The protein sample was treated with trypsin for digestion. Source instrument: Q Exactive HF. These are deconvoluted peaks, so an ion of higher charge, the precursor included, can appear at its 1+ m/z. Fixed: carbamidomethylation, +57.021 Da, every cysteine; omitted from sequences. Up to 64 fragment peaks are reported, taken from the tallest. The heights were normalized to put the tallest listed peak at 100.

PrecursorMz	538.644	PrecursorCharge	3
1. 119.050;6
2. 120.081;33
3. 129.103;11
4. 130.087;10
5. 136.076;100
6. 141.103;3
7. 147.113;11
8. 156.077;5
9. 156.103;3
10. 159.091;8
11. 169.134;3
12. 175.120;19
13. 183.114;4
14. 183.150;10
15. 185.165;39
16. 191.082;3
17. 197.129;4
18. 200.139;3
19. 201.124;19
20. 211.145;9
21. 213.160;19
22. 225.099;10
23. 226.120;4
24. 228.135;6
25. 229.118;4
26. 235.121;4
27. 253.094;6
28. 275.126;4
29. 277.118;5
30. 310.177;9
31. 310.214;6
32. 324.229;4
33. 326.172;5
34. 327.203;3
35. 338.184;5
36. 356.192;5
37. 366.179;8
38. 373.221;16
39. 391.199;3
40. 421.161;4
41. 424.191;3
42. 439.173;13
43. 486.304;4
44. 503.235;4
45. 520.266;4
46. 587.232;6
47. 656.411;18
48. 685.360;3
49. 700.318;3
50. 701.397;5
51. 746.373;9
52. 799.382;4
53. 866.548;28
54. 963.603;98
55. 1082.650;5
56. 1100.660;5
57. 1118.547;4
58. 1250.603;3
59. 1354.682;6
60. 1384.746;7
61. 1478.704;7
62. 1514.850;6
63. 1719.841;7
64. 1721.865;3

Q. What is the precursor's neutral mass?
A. (m/z − 1.00728) × 3 = 1612.910 Da.

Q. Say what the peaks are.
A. Imm-W = 159.091; y1 = 175.120; PI-CO internal = 183.150; a2 = 185.165; PI internal = 211.145; b2 = 213.160; DH-CO internal = 225.099; HP internal = 235.121; DH internal = 253.094; LLP internal = 324.229; y3-NH3 = 356.192; y3 = 373.221; WDH internal = 439.173; y4 = 486.304; y6 = 656.411; y8 = 866.548; y9 = 963.603; y10-H2O = 1082.650; y10 = 1100.660; y12-NH3 = 1384.746; y13 = 1514.850

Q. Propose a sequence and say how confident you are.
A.
  VLWDHPPIGLLPTR (prob. 99%)